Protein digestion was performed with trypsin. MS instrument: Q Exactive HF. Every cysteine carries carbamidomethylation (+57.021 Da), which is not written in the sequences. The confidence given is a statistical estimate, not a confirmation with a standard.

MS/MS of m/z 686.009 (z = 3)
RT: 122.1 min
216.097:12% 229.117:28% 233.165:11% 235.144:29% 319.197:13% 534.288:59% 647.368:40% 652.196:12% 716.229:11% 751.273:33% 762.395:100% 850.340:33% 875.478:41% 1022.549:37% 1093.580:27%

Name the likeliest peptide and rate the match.
VYEDEDVLAFLDISQATK - 99%

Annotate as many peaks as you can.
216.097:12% [internal-SQ] 229.117:28% [internal-LD] 233.165:11% [unknown] 235.144:29% [a2+] 319.197:13% [y3+] 534.288:59% [y5+] 647.368:40% [y6+] 652.196:12% [unknown] 716.229:11% [unknown] 751.273:33% [b6+] 762.395:100% [y7+] 850.340:33% [b7+] 875.478:41% [y8+] 1022.549:37% [y9+] 1093.580:27% [y10+]

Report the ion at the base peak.
m/z: 762.395 | Ion: y7+ | Description: the last 7 residues (DISQATK), charge 1+

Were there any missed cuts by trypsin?
There are none.